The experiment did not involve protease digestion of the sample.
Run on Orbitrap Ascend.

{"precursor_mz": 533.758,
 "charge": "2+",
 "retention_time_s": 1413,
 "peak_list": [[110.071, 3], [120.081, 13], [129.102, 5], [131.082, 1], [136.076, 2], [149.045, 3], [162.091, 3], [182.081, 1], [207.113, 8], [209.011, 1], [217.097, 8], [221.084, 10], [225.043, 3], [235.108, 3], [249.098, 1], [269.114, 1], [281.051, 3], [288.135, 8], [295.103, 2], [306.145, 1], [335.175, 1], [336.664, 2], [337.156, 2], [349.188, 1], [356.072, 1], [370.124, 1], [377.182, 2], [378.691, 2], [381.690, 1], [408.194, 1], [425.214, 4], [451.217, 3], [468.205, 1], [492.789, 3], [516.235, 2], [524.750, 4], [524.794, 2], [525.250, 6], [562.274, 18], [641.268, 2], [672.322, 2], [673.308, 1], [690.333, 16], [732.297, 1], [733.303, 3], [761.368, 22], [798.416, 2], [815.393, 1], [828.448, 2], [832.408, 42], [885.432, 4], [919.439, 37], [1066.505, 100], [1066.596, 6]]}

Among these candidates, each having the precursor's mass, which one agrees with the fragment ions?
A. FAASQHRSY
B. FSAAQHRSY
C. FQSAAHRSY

Final answer: B, FSAAQHRSY.

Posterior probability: 0.99
Ion assignments: 110.071 = immonium H | 120.081 = immonium F | 136.076 = immonium Y | 182.081 = y(1) | 207.113 = a(2) | 217.097 = b(2)-H2O | 235.108 = b(2) | 269.114 = y(2) | 288.135 = b(3)-H2O | 306.145 = b(3) | 336.664 = y(5)-H2O++ | 337.156 = y(5)-NH3++ | 349.188 = a(4) | 377.182 = b(4) | 425.214 = y(3) | 451.217 = y(8)-H2O++ | 524.750 = prec-H2O++ | 562.274 = y(4) | 672.322 = y(5)-H2O | 673.308 = y(5)-NH3 | 690.333 = y(5) | 761.368 = y(6) | 832.408 = y(7) | 885.432 = b(8) | 919.439 = y(8) | 1066.505 = prec